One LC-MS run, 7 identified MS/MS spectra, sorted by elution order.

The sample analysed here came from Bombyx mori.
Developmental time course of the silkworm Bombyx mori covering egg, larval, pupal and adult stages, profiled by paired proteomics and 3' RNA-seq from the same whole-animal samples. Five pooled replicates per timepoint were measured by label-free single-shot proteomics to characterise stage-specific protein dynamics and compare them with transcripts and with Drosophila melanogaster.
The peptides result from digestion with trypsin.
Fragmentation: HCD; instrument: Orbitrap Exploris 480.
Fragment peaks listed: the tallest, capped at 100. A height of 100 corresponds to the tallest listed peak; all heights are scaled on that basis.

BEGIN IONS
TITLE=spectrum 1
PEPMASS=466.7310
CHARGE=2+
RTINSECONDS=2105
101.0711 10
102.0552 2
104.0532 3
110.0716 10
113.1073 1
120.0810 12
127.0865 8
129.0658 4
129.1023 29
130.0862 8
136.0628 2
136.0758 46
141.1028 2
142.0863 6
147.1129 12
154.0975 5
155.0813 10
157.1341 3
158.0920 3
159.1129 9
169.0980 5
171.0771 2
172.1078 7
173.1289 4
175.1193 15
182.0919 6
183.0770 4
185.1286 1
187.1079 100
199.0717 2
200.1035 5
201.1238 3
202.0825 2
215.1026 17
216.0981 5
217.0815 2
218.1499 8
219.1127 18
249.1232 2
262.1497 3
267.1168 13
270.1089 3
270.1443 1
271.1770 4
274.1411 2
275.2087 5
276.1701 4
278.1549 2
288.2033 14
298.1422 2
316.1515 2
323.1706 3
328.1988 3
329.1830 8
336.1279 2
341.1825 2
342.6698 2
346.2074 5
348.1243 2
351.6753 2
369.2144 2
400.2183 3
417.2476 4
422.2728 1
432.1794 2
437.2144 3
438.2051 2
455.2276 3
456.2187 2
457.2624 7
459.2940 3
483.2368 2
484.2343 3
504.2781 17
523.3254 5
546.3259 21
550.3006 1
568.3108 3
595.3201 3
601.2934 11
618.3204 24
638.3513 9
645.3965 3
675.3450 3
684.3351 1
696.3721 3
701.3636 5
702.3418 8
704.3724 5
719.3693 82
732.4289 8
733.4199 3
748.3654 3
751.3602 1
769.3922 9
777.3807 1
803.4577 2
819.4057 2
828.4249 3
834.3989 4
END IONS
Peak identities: 147.11 is y1 +K, 275.21 is y2 +K, 422.27 is y3 +F, 523.33 is y4 +T, 638.35 is y5 +D, 769.39 is y6 +M, 129.10 is y1-H2O, 130.09 is y1-NH3, 267.12 is a2, 104.05 is immonium M, 120.08 is immonium F, 136.08 is immonium Y
Best candidate: YMDTFKK, probability 0.99
Molecular formula: C43H65N9O12S
Bonds covered: 6 of 6
Probably mixed in: QASVSIQAK, charge 2, m/z 466.26; its peaks: 200.10 is b2, 218.15 is y2, 346.21 is y3, 459.29 is y4, 546.33 is y5, 645.40 is y6, 732.43 is y7, 803.46 is y8

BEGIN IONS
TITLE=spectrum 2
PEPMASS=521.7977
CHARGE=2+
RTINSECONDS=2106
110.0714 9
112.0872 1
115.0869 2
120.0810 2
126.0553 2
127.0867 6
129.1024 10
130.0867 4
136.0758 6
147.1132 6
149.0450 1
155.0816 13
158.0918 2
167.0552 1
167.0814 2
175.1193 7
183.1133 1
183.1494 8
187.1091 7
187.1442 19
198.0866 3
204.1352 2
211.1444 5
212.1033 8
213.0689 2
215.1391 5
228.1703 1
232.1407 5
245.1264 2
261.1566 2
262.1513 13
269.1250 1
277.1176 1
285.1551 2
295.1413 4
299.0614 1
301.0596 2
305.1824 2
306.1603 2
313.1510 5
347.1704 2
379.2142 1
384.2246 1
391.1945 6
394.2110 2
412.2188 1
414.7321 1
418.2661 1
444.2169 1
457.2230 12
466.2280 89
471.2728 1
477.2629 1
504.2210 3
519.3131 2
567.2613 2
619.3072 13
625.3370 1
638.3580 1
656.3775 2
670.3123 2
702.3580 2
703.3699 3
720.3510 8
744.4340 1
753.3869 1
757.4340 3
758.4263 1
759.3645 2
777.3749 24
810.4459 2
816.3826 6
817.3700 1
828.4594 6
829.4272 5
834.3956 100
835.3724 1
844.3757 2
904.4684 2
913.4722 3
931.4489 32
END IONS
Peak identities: 147.11 is y1 +K, 204.14 is y2 +G, 305.18 is y3 +T, 418.27 is y4 +L, 519.31 is y5 +T, 656.38 is y6 +H, 379.21 is y7++ +T, 828.46 is y8 +A, 414.73 is y8++, 471.27 is y9++ +L, 215.14 is b2 +TL, 625.34 is b6, 129.10 is y1-H2O, 130.09 is y1-NH3, 187.11 is y2-NH3, 638.36 is y6-H2O, 810.45 is y8-H2O, 187.14 is a2, 110.07 is immonium H
Best candidate: TLATHTLTGK, probability 0.90
Molecular formula: C45H79N13O15
Bonds covered: 9 of 9
Probably mixed in: IPGGTVEESR, charge 2, m/z 522.77; its peaks: 175.12 is y1, 211.14 is b2, 262.15 is y2, 391.19 is y3, 619.31 is y5, 720.35 is y6, 777.37 is y7, 834.40 is y8, 931.45 is y9

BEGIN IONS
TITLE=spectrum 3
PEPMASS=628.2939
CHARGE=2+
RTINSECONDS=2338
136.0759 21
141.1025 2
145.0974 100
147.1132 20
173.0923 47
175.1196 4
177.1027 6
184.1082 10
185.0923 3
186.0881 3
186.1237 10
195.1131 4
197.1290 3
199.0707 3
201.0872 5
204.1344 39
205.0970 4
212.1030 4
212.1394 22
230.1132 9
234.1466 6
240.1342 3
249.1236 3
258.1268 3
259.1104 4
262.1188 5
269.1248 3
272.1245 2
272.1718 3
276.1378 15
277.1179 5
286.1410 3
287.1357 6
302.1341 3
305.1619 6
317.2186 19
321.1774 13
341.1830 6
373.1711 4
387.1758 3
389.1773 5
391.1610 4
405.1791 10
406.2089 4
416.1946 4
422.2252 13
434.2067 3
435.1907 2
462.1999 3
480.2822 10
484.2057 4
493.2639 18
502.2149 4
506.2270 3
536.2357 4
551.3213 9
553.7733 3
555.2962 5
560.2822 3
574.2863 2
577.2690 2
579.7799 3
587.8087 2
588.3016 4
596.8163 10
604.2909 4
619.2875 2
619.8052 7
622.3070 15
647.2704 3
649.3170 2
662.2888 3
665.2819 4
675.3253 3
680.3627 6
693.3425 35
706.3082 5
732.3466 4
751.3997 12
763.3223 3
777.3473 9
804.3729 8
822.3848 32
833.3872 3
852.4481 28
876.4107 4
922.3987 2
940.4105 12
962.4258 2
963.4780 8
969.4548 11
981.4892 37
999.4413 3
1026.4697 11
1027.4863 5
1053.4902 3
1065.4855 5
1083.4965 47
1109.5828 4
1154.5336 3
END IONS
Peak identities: 147.11 is y1 +K, 234.15 is y2 +S, 321.18 is y3 +S, 422.23 is y4 +T, 493.26 is y5 +A, 622.31 is y6 +E, 693.34 is y7 +A, 822.38 is y8 +E, 969.45 is y9 +F, 1026.47 is y10 +G, 1083.50 is y11 +G, 1154.53 is y12 +A, 173.09 is b2 +TA, 230.11 is b3 +G, 287.14 is b4 +G, 434.21 is b5 +F, 763.32 is b8 +EAE, 604.29 is y6-H2O, 675.33 is y7-H2O, 804.37 is y8-H2O, 1065.49 is y11-H2O, 212.10 is b3-H2O, 269.12 is b4-H2O, 416.19 is b5-H2O, 145.10 is a2, 406.21 is a5, 619.29 is prec-H2O++, 177.10 is int GF-CO, 186.09 is int AGG, 201.09 is int EA, 205.10 is int GF, 249.12 is int FE-CO, 259.11 is int FE-H2O, 262.12 is int GGF, 272.12 is int AEA, 277.12 is int FE, 302.13 is int EAT, 373.17 is int AEAT, 391.16 is int GGFE
Best candidate: TAGGFEAEATSSK, probability 0.99
Molecular formula: C52H82N14O22
Bonds covered: 12 of 12
Probably mixed in: M[+15.9949]KETAEAYLGK, charge 2, m/z 628.81; its peaks: 204.13 is y2, 276.14 is b2, 317.22 is y3, 405.18 is b3, 480.28 is y4, 506.23 is b4, 551.32 is y5, 577.27 is b5, 680.36 is y6, 706.31 is b6, 751.40 is y7, 777.35 is b7, 852.45 is y8, 940.41 is b8, 981.49 is y9, 1053.49 is b9, 1109.58 is y10

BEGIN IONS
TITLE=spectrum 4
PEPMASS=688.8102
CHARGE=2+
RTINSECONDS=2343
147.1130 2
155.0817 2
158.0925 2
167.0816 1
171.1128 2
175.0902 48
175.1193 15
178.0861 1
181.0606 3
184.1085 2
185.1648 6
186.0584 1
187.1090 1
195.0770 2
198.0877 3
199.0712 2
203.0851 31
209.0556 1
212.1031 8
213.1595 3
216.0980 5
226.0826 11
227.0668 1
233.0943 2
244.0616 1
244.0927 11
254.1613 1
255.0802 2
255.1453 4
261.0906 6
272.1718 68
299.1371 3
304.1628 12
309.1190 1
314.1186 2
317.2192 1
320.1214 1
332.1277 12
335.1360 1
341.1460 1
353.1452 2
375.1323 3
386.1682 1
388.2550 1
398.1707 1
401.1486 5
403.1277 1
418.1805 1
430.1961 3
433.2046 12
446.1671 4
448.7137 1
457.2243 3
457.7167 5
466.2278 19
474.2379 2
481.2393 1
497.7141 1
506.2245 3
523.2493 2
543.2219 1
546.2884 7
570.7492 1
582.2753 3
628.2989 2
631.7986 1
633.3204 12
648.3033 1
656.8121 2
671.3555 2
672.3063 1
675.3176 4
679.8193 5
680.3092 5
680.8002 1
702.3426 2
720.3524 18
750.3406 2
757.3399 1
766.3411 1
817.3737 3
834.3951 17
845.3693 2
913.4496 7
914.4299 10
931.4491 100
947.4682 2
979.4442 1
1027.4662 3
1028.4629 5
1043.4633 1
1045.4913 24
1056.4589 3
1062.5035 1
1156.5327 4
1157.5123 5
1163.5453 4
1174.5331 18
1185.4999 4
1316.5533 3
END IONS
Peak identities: 175.12 is y1 +R, 304.16 is y2 +E, 433.20 is y3 +E, 546.29 is y4 +I, 633.32 is y5 +S, 720.35 is y6 +S, 834.40 is y7 +N, 931.45 is y8 +P, 466.23 is y8++, 1045.49 is y9 +N, 523.25 is y9++, 1174.53 is y10 +E, 203.09 is b2 +AM, 332.13 is b3 +E, 446.17 is b4 +N, 543.22 is b5 +P, 158.09 is y1-NH3, 702.34 is y6-H2O, 817.37 is y7-NH3, 914.43 is y8-NH3, 457.22 is y8-H2O++, 457.72 is y8-NH3++, 1028.46 is y9-NH3, 1156.53 is y10-H2O, 1157.51 is y10-NH3, 314.12 is b3-H2O, 175.09 is a2, 184.11 is int NP-CO, 212.10 is int NP, 216.10 is int EN-CO, 226.08 is int EN-H2O, 233.09 is int ME-CO, 244.09 is int EN, 261.09 is int ME, 299.14 is int PNS, 341.15 is int ENP, 375.13 is int MEN, 386.17 is int PNSS
Best candidate: AMENPNSSIEER, probability 0.99
Molecular formula: C54H89N17O23S
Bonds covered: 10 of 11

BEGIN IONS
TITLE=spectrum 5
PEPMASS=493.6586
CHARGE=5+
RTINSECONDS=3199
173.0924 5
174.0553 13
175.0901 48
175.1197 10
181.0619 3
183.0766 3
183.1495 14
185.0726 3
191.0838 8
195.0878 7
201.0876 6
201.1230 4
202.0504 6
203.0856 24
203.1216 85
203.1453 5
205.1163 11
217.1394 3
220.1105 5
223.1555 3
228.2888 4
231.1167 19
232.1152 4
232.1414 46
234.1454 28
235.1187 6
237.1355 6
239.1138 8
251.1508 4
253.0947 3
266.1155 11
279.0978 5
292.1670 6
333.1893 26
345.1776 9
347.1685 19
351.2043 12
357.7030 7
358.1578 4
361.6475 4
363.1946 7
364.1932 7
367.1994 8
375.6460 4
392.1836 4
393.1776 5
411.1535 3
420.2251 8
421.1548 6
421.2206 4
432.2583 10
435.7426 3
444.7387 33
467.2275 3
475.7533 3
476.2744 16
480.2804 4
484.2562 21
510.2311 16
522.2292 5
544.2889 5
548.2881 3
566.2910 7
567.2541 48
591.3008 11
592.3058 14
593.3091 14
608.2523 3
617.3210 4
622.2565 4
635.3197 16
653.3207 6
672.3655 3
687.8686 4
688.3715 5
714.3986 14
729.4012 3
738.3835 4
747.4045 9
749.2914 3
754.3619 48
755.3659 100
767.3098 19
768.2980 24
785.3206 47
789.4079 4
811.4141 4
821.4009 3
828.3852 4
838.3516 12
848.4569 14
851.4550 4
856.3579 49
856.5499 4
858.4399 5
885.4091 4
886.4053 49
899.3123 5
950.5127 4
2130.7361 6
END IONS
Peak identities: 367.20 is y3 +YGK, 480.28 is y4 +L, 714.40 is y6 +PH, 357.70 is y6++, 851.46 is y7 +H, 950.51 is y8 +V, 544.29 is y9++ +H, 363.19 is y9+++, 687.87 is y12++ +STV, 738.38 is y13++ +T, 688.37 is b6, 266.12 is b3-H2O
Best candidate: EGPIYKAETTSTVHVHPHLYGK, probability 0.90
Molecular formula: C112H170N30O33
Bonds covered: 9 of 21
Probably mixed in: VMYDLESK, charge 2, m/z 492.74; its peaks: 231.12 is b2, 234.15 is y2, 476.27 is y4, 591.30 is y5, 754.36 is y6, 885.41 is y7

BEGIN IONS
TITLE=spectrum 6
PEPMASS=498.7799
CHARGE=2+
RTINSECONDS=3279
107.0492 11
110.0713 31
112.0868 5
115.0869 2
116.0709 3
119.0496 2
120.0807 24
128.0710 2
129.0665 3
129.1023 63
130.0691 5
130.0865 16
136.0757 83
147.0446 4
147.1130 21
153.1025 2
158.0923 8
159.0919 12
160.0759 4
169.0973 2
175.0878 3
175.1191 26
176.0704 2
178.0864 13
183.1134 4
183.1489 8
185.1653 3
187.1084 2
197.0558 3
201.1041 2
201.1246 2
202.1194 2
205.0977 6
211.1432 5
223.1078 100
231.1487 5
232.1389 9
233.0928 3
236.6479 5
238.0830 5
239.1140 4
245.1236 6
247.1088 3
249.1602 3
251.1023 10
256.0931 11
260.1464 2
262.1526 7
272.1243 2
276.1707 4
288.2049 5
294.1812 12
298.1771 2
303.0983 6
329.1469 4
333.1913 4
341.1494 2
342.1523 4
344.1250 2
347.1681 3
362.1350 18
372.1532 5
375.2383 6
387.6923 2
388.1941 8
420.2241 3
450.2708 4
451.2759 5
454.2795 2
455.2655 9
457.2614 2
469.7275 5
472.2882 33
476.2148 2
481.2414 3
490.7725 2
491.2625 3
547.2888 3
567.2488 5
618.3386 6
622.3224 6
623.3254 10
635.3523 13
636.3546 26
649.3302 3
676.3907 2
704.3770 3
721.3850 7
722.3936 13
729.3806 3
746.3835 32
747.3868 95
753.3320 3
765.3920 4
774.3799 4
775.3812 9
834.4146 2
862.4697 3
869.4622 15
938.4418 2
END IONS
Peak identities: 147.11 is y1 +K, 294.18 is y2 +F, 450.27 is y4 +GV, 622.32 is y6 +GD, 721.39 is y7 +V, 276.17 is b2 +KF, 375.24 is b3 +V, 547.29 is b5 +GD, 129.10 is y1-H2O, 130.09 is y1-NH3, 120.08 is immonium F
Best candidate: KFVGDGVFK, probability 0.90
Molecular formula: C48H73N11O12
Bonds covered: 5 of 8

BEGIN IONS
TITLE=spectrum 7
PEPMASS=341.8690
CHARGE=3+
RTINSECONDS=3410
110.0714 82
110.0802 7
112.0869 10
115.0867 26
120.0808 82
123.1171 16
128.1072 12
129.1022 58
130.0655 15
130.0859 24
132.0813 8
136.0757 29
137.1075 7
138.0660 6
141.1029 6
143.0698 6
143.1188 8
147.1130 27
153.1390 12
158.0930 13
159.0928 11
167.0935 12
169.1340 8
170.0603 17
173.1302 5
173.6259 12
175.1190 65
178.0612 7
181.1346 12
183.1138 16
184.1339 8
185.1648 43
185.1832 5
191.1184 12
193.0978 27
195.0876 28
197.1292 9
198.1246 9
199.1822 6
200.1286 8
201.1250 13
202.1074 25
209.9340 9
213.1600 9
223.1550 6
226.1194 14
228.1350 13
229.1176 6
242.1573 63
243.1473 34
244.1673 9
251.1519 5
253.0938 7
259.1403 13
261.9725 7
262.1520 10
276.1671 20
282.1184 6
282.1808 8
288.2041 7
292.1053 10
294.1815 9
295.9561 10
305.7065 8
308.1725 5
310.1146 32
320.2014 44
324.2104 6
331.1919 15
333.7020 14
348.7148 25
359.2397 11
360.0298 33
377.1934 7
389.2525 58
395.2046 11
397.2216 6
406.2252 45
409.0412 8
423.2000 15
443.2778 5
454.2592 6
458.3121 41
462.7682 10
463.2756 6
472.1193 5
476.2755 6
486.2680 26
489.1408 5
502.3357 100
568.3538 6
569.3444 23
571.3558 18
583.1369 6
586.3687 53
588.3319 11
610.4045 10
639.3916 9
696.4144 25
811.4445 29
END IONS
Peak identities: 175.12 is y1 +R, 276.17 is y2 +T, 389.25 is y3 +L, 502.34 is y4 +L, 639.39 is y5 +H, 320.20 is y5++, 696.41 is y6 +G, 348.71 is y6++, 811.44 is y7 +D, 406.23 is y7++, 462.77 is y8++ +L, 213.16 is b2 +VL, 158.09 is y1-NH3, 259.14 is y2-NH3, 397.22 is y7-H2O++, 454.26 is y8-NH3++, 185.16 is a2, 308.17 is int GHL, 310.11 is int DGH, 423.20 is int LDGH, 110.07 is immonium H, 112.09 is immonium R-NH3
Best candidate: VLDGHLLTR, probability 0.99
Molecular formula: C45H78N14O13
Bonds covered: 8 of 8